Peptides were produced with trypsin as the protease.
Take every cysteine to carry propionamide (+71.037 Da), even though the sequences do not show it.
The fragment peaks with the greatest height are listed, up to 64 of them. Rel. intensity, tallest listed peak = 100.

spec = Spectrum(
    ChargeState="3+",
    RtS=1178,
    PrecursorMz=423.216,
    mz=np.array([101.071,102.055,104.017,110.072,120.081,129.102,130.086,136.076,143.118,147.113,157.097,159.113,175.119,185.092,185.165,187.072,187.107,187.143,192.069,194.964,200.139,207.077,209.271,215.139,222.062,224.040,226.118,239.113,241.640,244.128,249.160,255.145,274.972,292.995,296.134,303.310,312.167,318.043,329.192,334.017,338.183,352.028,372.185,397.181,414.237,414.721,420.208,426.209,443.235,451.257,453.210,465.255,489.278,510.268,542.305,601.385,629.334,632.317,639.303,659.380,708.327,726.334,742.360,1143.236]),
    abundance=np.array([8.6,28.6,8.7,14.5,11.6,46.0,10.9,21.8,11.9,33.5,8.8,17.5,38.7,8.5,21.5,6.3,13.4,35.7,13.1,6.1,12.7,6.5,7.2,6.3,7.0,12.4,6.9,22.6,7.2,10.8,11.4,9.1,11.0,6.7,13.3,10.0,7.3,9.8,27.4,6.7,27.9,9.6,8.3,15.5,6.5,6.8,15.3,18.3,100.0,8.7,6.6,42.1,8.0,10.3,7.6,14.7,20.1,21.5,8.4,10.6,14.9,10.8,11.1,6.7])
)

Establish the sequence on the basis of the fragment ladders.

Given a precursor m/z of 423.216 and a charge of 3+, the neutral mass equals 1266.626 Da.

The y ions, taken from the C-terminus, build up from water plus a proton (19.018):
y1 175.119: +156.101 = R
y3 329.192: +154.073 = a gap that may be G + P (this step gives no order)
y4 443.235: +114.043 = N
y5 542.305: +99.070 = V
y6 629.334: +87.029 = S
How far from the last y ion to MH+? 638.30 = unidentified residues

Reading the b ions from the N-terminus, with a proton (1.007) as the start:
b2 239.113: +238.106 = a gap that may be H + T (this step gives no order)
b3 296.134: +57.021 = G
b4 397.181: +101.047 = T
b5 510.268: +113.087 = L/I
b6 639.303: +129.035 = E
b7 726.334: +87.031 = S

The steps fix <gap 238.106>GTLESVN<gap 154.073>R, where a mass stands for residues that they leave open. I and L are not distinguished.

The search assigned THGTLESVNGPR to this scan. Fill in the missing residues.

238.106: TH, 238.107 by calculation
154.073: GP, 154.074 by calculation
The whole peptide comes to 1266.632 Da, against 1266.626 measured.

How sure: 99%
Labelled peaks: 443.235 y4, 175.119 y1, 102.055 imm. E, 329.192 y3, 239.113 b2, 629.334 y6, 426.209 y4-NH3, 397.181 b4, 708.327 b7-H2O, 110.072 imm. H, 296.134 b3, 726.334 b7, 510.268 b5, 255.145 y2-NH3, 639.303 b6, 542.305 y5, 312.167 y3-NH3